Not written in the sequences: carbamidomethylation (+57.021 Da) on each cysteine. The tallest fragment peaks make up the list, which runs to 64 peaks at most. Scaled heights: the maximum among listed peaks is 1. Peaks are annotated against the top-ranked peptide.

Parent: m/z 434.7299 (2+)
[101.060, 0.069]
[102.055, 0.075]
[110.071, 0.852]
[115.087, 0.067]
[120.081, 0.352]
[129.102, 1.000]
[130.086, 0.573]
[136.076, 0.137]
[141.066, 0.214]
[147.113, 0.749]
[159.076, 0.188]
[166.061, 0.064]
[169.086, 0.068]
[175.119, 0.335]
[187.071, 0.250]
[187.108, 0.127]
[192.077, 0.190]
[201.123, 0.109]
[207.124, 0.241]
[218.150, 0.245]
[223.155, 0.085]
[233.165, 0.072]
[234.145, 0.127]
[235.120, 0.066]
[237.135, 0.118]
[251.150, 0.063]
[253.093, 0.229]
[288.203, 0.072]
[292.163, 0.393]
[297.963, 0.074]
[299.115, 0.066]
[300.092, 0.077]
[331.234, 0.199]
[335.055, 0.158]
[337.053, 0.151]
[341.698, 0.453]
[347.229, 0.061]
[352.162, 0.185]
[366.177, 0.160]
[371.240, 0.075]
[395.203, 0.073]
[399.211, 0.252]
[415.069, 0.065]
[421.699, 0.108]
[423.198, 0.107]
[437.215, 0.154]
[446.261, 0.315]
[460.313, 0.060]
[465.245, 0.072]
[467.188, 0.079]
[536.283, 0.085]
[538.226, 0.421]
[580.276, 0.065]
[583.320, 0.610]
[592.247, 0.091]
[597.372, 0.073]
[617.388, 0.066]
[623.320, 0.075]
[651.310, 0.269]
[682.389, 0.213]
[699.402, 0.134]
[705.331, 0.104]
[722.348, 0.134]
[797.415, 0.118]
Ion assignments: Imm-H at 110.07 | y1-H2O at 129.10 | y1-NH3 at 130.09 | y1 at 147.11 | a2 at 159.08 | b2 at 187.07 | y2-NH3 at 201.12 | y2 at 218.15 | internal VH at 237.14 | internal HD at 253.09 | y5^2 at 292.16 | y3 at 331.23 | y6^2 at 341.70 | internal VHD at 352.16 | internal HDL at 366.18 | a4 at 395.20 | b4 at 423.20 | internal HDLA at 437.22 | y4 at 446.26 | internal VHDL at 465.25 | b5 at 538.23 | y5 at 583.32 | b6 at 651.31 | y6 at 682.39 | b7 at 722.35
Ranked matches:
  DAVHDLAK (0.70)
  DVAHDLAK (0.05)

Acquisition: The peptides result from digestion with trypsin. Which instrument and fragmentation? Orbitrap Exploris 480 and HCD.